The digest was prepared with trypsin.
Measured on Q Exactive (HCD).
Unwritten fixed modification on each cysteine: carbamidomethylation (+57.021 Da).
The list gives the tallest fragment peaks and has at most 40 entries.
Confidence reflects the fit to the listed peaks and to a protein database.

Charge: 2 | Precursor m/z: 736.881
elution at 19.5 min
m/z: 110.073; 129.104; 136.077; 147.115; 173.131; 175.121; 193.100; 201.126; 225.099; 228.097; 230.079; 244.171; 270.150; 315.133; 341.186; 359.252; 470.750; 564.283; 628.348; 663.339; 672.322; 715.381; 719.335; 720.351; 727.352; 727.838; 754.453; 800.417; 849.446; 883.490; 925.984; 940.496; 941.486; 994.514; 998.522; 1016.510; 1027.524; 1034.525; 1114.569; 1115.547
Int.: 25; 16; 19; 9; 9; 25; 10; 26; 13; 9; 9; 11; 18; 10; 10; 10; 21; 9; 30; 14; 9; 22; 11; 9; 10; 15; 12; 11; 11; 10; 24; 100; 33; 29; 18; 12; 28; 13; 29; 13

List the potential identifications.
ISSASSPQSPGDALR
Certainty: very high

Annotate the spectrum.
175.121: y1
628.348: y6
715.381: y7
940.496: y9
470.750: y9++
1027.524: y10
1114.569: y11
201.126: b2
270.150: b3-H2O
341.186: b4-H2O
173.131: a2

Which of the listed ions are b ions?
b2.